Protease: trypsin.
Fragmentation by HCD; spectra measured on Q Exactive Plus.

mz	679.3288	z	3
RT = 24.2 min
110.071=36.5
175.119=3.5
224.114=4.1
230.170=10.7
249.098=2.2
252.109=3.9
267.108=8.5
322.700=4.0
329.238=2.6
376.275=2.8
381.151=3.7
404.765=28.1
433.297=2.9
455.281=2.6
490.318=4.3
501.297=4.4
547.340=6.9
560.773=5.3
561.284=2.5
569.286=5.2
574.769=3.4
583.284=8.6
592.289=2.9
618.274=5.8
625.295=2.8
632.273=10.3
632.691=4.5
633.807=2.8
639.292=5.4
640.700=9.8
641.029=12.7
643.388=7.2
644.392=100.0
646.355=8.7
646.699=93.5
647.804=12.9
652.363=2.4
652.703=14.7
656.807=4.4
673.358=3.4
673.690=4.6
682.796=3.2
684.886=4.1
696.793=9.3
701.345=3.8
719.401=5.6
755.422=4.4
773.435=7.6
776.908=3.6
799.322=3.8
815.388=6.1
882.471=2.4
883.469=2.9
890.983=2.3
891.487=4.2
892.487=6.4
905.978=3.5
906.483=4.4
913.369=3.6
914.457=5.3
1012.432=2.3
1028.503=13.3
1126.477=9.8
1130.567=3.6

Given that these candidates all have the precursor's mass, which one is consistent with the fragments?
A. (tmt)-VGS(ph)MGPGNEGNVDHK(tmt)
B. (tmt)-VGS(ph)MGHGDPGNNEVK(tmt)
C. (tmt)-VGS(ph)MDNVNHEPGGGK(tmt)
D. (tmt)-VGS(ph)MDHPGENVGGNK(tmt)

(C)
b and y ions matched in the spectrum: 2 for A, 2 for B, 14 for C and 5 for D.

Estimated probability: 0.99
Matched peaks:
ion	m/z
imm(H)	110.07
int(NH-CO)	224.11
whole tag	230.17
int(HE-H2O)	249.10
int(NH)	252.11
int(HE)	267.11
y5++	322.70
b1+	329.24
y1+	376.28
int(NHE)	381.15
y2+	433.30
b3-H3PO4+	455.28
y3+	490.32
y4+	547.34
b9-H3PO4++	583.28
b9++	632.27
y5+	644.39
b10-H3PO4++	647.80
b10++	696.79
b5-H3PO4+	701.35
y6-H2O+	755.42
y6+	773.44
b5+	799.32
b6-H3PO4+	815.39
y7-H2O+	892.49
b6+	913.37
b7-H3PO4+	914.46
b7+	1012.43
b8-H3PO4+	1028.50
b8+	1126.48